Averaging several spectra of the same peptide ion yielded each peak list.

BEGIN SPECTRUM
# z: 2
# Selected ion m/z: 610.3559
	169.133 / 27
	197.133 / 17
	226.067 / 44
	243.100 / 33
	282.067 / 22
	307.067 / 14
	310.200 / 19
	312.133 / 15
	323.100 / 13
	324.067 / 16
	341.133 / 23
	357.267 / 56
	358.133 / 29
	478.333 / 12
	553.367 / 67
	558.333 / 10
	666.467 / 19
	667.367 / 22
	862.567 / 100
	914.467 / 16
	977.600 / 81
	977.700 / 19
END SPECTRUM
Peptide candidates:
  NQDPVIPVPLK	90%
Mods: none
Molecular formula: C56H94N14O16
Share of listed intensity explained: 41%
Backbone bonds with an ion: 3 of 10
From protein: Microtubule-associated protein 6 (Map6, Q63560)
Protein positions: 887-897
Protein's organism: Rattus norvegicus
Residues the ladder does not order: N1-Q2, P4-I6, P7-K11
Explained peaks: 358.13 [b3], 553.37 [y5], 862.57 [y8], 977.60 [y9]

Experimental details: Sampled organism(s): Rattus norvegicus. Fragmentation used: CID.